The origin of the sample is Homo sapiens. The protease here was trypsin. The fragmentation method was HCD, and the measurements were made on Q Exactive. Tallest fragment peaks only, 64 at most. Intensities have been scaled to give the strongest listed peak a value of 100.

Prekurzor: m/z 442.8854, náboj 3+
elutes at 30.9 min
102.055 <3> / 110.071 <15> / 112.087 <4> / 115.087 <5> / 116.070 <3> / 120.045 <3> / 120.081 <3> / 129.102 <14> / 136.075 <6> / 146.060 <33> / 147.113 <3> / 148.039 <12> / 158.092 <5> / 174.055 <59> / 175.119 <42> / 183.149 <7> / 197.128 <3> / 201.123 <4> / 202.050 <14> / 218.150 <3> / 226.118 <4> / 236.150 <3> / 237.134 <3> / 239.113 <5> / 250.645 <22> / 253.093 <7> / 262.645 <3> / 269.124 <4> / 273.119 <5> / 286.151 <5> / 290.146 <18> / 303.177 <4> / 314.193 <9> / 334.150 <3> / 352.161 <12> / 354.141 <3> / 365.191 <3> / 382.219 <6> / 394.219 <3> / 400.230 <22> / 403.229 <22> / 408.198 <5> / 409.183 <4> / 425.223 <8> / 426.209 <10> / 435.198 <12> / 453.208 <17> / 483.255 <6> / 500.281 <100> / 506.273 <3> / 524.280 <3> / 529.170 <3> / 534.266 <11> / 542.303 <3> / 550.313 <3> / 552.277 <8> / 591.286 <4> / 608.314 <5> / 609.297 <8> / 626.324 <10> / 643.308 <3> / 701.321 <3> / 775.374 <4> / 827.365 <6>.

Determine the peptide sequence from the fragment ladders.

Taking the precursor at m/z 442.8854 with its charge of 3+, we get a neutral mass of 1325.634 Da.

y series, read from the C-terminus, beginning at water plus a proton (19.018):
y1 175.119: +156.101 = R
y2 290.146: +115.027 = D
y3 403.229: +113.083 = L/I
y4 500.281: +97.052 = P
y6 775.374: +275.093 = possibly M(+15.99) + Q
From the last y ion to the whole peptide (MH+): 551.27 = a gap of unknown composition

b ions: N-terminus first, starting mass one proton (1.007):
b ion 352.161: +351.154 = a gap of unknown composition
b ion 453.208: +101.047 = T
b ion 552.277: +99.069 = V
b ion 609.297: +57.020 = G
b ion 827.365: +218.068 = possibly A + M(+15.99), or M + S

From these steps alone: <351.154>TVG<218.068>PLDR. L is written for L/I.

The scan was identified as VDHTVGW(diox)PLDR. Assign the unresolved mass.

351.154 = VDH (calculated 351.154)
218.068 = W(diox) (calculated 218.069)
Calculated mass 1325.636 Da; observed 1325.634 Da.

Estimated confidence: 90%
Peak annotations:
110.071: immonium H
112.087: immonium R-NH3
158.092: y1-NH3
175.119: y1
201.123: internal TV
239.113: internal HT
250.645: y4++
253.093: internal DH
273.119: y2-NH3
290.146: y2
334.150: b3-H2O
352.161: b3
354.141: internal DHT
403.229: y3
435.198: b4-H2O
453.208: b4
483.255: y4-NH3
500.281: y4
524.280: a5
534.266: b5-H2O
552.277: b5
591.286: b6-H2O
609.297: b6
701.321: y5-NH3
775.374: y6
827.365: b7